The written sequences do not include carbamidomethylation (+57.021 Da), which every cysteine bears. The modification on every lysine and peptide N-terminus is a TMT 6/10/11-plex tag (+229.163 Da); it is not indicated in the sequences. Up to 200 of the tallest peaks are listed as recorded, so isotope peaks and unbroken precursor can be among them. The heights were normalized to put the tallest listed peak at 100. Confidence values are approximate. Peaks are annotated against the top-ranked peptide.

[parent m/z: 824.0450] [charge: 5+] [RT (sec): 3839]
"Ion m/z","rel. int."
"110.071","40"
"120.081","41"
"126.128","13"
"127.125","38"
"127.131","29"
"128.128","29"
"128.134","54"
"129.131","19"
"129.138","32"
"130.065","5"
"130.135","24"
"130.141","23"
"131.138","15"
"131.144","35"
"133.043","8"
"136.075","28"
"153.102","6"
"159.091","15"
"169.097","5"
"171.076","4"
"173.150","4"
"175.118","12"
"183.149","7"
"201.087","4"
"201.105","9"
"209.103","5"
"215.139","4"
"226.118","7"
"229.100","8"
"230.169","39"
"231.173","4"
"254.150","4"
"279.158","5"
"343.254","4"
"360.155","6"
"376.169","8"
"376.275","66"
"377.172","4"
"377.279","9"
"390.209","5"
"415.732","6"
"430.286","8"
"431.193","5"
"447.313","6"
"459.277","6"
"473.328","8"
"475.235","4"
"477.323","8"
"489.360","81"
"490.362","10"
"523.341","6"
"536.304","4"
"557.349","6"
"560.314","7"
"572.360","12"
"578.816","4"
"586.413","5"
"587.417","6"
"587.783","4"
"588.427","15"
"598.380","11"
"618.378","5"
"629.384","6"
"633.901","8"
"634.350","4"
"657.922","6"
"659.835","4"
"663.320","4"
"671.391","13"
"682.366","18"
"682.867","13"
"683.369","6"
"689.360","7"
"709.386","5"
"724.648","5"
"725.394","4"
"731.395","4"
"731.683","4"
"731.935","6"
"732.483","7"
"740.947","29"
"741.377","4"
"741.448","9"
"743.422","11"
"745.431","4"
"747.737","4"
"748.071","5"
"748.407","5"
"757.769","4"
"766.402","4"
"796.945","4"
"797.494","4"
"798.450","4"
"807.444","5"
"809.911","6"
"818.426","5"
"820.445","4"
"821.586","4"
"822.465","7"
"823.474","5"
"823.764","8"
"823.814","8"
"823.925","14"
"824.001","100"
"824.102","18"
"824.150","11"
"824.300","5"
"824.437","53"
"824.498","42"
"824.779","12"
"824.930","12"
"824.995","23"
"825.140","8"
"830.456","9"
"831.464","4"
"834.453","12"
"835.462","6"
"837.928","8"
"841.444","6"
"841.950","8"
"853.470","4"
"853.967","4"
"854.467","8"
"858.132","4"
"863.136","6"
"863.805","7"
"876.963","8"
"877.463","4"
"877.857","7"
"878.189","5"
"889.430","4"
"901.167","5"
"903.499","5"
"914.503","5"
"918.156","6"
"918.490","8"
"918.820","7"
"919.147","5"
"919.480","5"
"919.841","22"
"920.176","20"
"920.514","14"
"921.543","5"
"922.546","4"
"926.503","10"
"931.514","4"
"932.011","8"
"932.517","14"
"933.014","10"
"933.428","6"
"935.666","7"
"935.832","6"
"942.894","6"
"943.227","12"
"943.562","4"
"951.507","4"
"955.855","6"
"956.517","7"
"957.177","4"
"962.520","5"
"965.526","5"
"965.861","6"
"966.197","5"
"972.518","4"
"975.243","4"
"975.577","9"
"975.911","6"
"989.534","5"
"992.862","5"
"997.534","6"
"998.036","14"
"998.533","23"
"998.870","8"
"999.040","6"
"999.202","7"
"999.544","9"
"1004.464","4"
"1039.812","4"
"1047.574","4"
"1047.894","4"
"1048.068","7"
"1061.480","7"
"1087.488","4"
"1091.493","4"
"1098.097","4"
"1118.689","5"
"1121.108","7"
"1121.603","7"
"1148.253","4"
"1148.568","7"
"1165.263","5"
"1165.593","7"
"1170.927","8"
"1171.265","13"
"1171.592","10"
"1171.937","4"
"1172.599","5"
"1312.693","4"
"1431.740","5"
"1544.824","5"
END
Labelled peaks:
110.071	Imm-H
120.081	Imm-F
126.128	tag reporter
127.125	tag reporter
127.131	tag reporter
128.128	tag reporter
128.134	tag reporter
129.131	tag reporter
129.138	tag reporter
130.135	tag reporter
130.141	tag reporter
131.138	tag reporter
131.144	tag reporter
133.043	Imm-C(cam)
230.169	cleaved tag
231.173	cleaved tag isotope
376.275	y1
377.279	y1 isotope
459.277	b2
489.360	y2
490.362	y2 isotope
572.360	b3
588.427	y3
629.384	b4
732.483	y5
743.422	b5
820.445	precursor-H2O⁵⁺
830.456	b6
831.464	b6 isotope
841.444	b14²⁺
841.950	b14²⁺ isotope
858.132	y19³⁺
876.963	b15²⁺
877.463	b15²⁺ isotope
926.503	b16²⁺
998.533	b24³⁺
998.870	b24³⁺ isotope
999.202	b24³⁺ 2nd isotope
999.544	b24³⁺ 3rd isotope
1047.574	b25³⁺
1148.568	b9
1431.740	b12
1544.824	b13
ID: QTIGNSCGTIGLIHAVANNQDKLEFEDGSVLK
Estimated probability: 0.99
Alternatives: none found
Formula: C170[13C]12H298N45[15N]3O57S
Calculated monoisotopic mass: 4115.1930 Da
Share of listed intensity explained: 38%
Source protein: Ubiquitin carboxyl-terminal hydrolase isozyme L1 (Uchl1, Q9R0P9)
Position in protein: 84-115
Organism: Mus musculus
Neutral mass: 4115.189 Da
Order taken from the database: Q1-T2, C7-T9, I10-L12, A17-E24, E26-D27, G28-S29

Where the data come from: Sample organism: Mus musculus. Recorded for this sample: strain: C57BL/6N; sex: male and female mixed in TMT set. Peptides were generated by digestion with trypsin. The fragmentation method was HCD, and the measurements were made on Orbitrap Exploris 240.